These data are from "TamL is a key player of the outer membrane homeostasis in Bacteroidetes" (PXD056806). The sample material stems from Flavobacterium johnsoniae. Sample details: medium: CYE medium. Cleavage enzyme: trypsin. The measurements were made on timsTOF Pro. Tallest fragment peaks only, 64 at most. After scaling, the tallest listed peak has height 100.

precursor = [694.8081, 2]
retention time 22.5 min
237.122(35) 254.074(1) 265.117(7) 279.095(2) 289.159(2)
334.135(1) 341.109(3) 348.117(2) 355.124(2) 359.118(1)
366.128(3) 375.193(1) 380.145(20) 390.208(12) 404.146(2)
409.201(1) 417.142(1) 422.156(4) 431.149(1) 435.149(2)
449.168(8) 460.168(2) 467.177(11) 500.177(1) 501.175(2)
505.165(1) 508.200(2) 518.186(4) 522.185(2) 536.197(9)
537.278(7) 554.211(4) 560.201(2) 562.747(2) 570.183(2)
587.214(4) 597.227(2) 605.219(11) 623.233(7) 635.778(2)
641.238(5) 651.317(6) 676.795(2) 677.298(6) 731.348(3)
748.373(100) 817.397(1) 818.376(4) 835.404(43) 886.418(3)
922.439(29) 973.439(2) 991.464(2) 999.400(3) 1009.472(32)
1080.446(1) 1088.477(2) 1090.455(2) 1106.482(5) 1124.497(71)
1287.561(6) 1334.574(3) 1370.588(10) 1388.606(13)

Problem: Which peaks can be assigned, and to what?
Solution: 748.373 is y(6); 1124.497 is y(10); 835.404 is y(7); 237.122 is a(2); 1009.472 is y(9); 922.439 is y(8); 380.145 is b(3); 1388.606 is parent; 390.208 is y(3); 467.177 is b(4); 536.197 is b(5)-H2O; 449.168 is b(4)-H2O; 265.117 is b(2); 623.233 is b(6)-H2O; 537.278 is y(4); 651.317 is y(5); 1287.561 is y(11); 1106.482 is y(10)-H2O; 641.238 is b(6); 554.211 is b(5); 818.376 is y(7)-NH3; 366.128 is int(YDS); 999.400 is b(9); 731.348 is y(6)-NH3; 991.464 is y(9)-H2O; 279.095 is int(YD); 289.159 is y(2); 348.117 is int(YDS-H2O); 562.747 is y(10)²⁺; 635.778 is y(11)-NH3²⁺; 817.397 is y(7)-H2O; 409.201 is y(7)-H2O²⁺

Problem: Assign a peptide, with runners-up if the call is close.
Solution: TYDSSSPNFTNR
Conf.: confident, 99%